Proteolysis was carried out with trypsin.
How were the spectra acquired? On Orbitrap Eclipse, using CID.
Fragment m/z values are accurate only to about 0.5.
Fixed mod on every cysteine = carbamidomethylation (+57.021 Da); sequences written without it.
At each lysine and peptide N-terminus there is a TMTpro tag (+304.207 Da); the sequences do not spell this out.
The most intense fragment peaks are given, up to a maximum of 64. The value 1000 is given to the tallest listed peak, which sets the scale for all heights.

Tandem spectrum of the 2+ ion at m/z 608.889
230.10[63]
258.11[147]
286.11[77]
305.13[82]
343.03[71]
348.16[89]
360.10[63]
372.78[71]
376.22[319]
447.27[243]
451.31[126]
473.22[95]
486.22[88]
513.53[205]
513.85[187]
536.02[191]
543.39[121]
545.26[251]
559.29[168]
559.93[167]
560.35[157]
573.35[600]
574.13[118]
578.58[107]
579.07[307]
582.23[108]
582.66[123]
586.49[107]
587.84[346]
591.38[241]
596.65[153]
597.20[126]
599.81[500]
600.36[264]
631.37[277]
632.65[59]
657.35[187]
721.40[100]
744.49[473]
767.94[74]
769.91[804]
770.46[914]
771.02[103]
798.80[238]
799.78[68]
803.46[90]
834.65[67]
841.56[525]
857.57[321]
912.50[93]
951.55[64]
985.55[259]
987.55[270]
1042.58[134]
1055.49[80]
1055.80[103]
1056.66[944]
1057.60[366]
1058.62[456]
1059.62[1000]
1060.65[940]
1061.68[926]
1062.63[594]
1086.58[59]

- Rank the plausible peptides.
  AALALLQGR (prob. 99%)

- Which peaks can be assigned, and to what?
  343.03: y3-NH3
348.16: a1
360.10: y3
376.22: b1
447.27: b2
473.22: y4
560.35: b3
586.49: y5
599.81: parent-H2O++
631.37: b4
657.35: y6
744.49: b5
770.46: y7
841.56: y8
857.57: b6
985.55: b7
1042.58: b8

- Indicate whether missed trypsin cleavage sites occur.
  Missed cleavages: none.

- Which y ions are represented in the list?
  y3, y4, y5, y6, y7 and y8.